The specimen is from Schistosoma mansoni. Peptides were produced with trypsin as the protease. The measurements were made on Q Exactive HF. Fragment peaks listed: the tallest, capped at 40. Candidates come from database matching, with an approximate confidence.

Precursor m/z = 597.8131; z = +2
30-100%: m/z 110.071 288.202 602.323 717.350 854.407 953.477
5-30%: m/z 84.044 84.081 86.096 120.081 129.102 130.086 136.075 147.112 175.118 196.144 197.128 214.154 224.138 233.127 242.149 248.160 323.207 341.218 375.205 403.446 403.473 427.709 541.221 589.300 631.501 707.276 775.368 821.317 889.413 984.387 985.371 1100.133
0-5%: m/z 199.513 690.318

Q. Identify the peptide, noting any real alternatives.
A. {"QLVHDNAELR": "99%"}

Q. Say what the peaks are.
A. {"84.044": "immonium E-H2O", "86.096": "immonium L/I", "110.071": "immonium H", "175.118": "y(1)", "214.154": "a(2)", "224.138": "b(2)-H2O", "242.149": "b(2)", "288.202": "y(2)", "323.207": "b(3)-H2O", "341.218": "b(3)", "427.709": "y(7)^2", "589.300": "p-NH3^2", "602.323": "y(5)", "690.318": "b(6)-NH3", "717.350": "y(6)", "854.407": "y(7)", "889.413": "b(8)-H2O", "953.477": "y(8)"}

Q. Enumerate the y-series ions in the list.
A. y1, y2, y5, y6, y7 and y8.

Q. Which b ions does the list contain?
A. b2 and b3.

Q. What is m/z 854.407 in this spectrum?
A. The peak at m/z 854.407 is assigned to y(7), which represents the last 7 residues (HDNAELR), charge 1+.